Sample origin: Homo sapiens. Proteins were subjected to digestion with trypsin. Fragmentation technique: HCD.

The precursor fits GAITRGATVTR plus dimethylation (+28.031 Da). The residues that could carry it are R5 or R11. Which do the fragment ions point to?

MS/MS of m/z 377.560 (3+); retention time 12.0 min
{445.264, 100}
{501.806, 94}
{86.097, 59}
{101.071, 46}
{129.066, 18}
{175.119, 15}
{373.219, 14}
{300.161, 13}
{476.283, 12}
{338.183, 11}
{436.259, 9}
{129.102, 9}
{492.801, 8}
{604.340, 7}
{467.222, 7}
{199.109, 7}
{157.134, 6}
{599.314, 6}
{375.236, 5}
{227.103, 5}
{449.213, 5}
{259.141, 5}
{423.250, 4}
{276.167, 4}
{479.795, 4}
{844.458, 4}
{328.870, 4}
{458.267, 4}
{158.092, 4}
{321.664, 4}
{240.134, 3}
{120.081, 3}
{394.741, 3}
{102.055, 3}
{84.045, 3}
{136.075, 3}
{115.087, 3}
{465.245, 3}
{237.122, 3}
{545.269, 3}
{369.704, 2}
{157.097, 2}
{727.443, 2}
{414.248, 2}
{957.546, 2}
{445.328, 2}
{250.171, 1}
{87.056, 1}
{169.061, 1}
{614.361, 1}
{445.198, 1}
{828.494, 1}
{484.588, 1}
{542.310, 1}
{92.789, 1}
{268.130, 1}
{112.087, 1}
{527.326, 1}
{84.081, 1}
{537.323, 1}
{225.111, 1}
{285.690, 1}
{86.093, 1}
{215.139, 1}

The peptide is GAITR(me2)GATVTR, with the modification on R5. The ion evidence from y1+ at 175.119, y4+ at 476.283 and y6+ at 604.340 matches a modified R5 and not a modification on R11.

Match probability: 90%
Peak assignments:
86.097: imm(L/I)
101.071: a2+
112.087: imm(R-NH3)
129.066: b2+
158.092: y1-NH3+
175.119: y1+
215.139: int. IT
259.141: y2-NH3+
276.167: y2+
375.236: y3+
394.741: y7++
414.248: int. TR(me2)GA
436.259: y8-H2O++
445.264: y8++
476.283: y4+
492.801: y9-H2O++
501.806: y9++
527.326: b5+
537.323: y10++
604.340: y6+